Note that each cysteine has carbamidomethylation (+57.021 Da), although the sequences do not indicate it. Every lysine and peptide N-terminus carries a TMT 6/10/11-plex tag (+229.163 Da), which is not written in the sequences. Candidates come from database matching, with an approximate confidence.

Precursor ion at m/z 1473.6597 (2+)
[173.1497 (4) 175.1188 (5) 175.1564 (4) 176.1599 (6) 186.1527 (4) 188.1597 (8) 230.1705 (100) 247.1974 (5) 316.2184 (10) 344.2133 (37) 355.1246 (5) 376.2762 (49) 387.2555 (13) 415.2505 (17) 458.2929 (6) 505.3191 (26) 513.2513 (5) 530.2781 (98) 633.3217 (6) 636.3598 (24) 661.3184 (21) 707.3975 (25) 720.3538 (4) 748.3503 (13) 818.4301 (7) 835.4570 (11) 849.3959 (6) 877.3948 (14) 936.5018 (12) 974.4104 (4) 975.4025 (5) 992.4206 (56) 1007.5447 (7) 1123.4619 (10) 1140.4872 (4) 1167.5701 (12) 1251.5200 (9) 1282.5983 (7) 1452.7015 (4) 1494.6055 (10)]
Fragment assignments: 376.2762 y1 | 505.3191 y2 | 636.3598 y3 | 707.3975 y4 | 835.4570 y5 | 936.5018 y6 | 1007.5447 y7 | 1167.5701 y8 | 1282.5983 y9 | 1452.7015 y11 | 344.2133 b1 | 415.2505 b2 | 530.2781 b3 | 661.3184 b4 | 748.3503 b5 | 877.3948 b6 | 992.4206 b7 | 1123.4619 b8 | 1251.5200 b9 | 1494.6055 b11 | 818.4301 y5-17 | 513.2513 b3-17 | 974.4104 b7-18 | 975.4025 b7-17 | 316.2184 a1 | 387.2555 a2 | 633.3217 a4 | 720.3538 a5 | 849.3959 a6 | 230.1705 whole tag
Top candidate: NADMSEDMQQDAVDCATQAMEK
Posterior probability: 0.99
Share of listed intensity explained: 93%
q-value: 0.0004
From protein: Dynein light chain 2, cytoplasmic (Dynll2, Q9D0M5)
Species: Mus musculus
Observed mass: 2945.305 Da
Residues the ladder does not order: Q10-D11, A12-V13

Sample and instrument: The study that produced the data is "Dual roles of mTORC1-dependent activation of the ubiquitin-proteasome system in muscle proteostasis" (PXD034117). Taxonomy: Mus musculus. Sample details: material: skeletal muscle. Digestion of the proteins employed trypsin. Instrument | Q Exactive HF.